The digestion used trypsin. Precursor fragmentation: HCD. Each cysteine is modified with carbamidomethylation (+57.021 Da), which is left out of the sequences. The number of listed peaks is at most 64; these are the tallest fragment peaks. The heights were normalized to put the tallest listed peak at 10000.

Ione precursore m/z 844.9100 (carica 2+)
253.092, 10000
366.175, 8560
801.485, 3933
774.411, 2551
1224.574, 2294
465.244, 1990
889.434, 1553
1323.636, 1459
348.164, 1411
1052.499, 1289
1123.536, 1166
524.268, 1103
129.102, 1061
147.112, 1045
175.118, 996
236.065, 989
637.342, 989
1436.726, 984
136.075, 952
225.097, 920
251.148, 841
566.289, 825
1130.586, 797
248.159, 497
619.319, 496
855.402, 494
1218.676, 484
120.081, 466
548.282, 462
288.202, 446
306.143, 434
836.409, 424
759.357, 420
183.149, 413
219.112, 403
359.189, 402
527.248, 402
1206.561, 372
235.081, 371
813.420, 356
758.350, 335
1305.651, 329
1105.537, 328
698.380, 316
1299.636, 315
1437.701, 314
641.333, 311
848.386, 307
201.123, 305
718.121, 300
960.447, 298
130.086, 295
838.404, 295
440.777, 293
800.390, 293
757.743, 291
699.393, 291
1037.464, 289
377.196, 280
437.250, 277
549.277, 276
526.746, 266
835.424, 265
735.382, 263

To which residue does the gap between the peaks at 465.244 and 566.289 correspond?
The gap is 101.045, which matches threonine (T), residue mass 101.048.

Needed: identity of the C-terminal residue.
Lysine, i.e. K.

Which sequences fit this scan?
DHLVTAYN[Deamidated]HLFETK - firm

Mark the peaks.
Imm-F: 120.081
y1-18: 129.102
y1-17: 130.086
Imm-Y: 136.075
y1: 147.112
internal VT: 201.123
a2: 225.097
b2-18: 235.081
y2: 248.159
internal HL: 251.148
b2: 253.092
b3-18: 348.164
y3-18: 359.189
b3: 366.175
y3: 377.196
a4: 437.250
b4: 465.244
y4: 524.268
b9^2: 526.746
b5-18: 548.282
b5: 566.289
b6-18: 619.319
y5: 637.342
y6: 774.411
b7: 800.390
prec-17^2: 836.409
y7: 889.434
y8: 1052.499
y9-18: 1105.537
y9: 1123.536
y10-18: 1206.561
y10: 1224.574
y11-18: 1305.651
y11: 1323.636
y12: 1436.726

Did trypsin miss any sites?
Missed sites: 0.

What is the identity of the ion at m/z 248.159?
The annotation at m/z 248.159 is y2, which stands for the last 2 residues (TK), charge 1+.

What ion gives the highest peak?
m/z 253.092 represents b2, namely the first 2 residues (DH), charge 1+.